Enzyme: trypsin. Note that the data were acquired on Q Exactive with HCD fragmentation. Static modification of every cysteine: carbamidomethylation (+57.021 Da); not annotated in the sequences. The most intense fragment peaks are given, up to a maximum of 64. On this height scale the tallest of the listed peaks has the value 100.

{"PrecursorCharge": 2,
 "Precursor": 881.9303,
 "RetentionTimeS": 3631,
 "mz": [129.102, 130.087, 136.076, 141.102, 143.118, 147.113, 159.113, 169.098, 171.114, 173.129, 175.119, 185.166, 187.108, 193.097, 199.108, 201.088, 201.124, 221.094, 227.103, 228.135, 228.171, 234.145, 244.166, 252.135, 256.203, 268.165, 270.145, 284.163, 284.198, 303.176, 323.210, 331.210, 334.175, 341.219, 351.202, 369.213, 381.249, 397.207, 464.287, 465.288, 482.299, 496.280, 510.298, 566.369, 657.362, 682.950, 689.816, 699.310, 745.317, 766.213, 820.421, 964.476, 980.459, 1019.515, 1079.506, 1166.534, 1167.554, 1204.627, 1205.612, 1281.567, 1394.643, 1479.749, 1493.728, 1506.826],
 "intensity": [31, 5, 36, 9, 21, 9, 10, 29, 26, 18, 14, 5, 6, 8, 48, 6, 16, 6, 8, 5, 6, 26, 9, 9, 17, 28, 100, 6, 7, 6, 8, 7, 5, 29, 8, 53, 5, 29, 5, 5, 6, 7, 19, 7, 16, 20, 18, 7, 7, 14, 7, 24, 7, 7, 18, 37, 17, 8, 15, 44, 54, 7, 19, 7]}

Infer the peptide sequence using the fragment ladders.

From precursor m/z 881.9303 and charge 2+, the neutral mass comes to 1761.846 Da.

y series | from C-terminus | start H2O + H+ (19.018):
y1 147.113: +128.095 = K
y2 234.145: +87.032 = S
y3 397.207: +163.062 = Y
y4 510.298: +113.091 = L/I
y5 657.362: +147.064 = F
y6 820.421: +163.059 = Y
y8 964.476: +144.055 = tentatively G + S, order unknown
y9 1079.506: +115.030 = D
y10 1166.534: +87.028 = S
y11 1281.567: +115.033 = D
y12 1394.643: +113.076 = L/I
y13 1493.728: +99.085 = V
Subtract the last y ion from the whole peptide (MH+): 269.13 = an open gap

Here is the b series, read from the N-terminus and starting from a proton (1.007):
b? 270.145: +269.138 = an open gap
b? 369.213: +99.068 = V
b? 482.299: +113.086 = L/I

Result: <269.138>VLDSD<144.055>YFLYSK, incomplete where a mass is shown. Leu and Ile weigh the same, so both are written L.

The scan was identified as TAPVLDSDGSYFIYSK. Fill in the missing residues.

TAP accounts for the 269.138 gap (calc. 269.138).
GS accounts for the 144.055 gap (calc. 144.053).
Peptide mass: 1761.846 Da (calculated).

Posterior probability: 90%
Other contenders: TPAVLDSDGSYFIYSK, probability 5%
Ions assigned (best match):
- y1-H2O+, 129.102
- y1-NH3+, 130.087
- Y immonium, 136.076
- int AP-CO, 141.102
- y1+, 147.113
- int AP, 169.098
- y2+, 234.145
- b3-H2O+, 252.135
- int APV, 268.165
- b3+, 270.145
- a4+, 341.219
- b4-H2O+, 351.202
- b4+, 369.213
- int APVL, 381.249
- y3+, 397.207
- b5-H2O+, 464.287
- b5+, 482.299
- y4+, 510.298
- y5+, 657.362
- y6+, 820.421
- y8+, 964.476
- y9+, 1079.506
- y10+, 1166.534
- y11+, 1281.567
- y12+, 1394.643
- y13+, 1493.728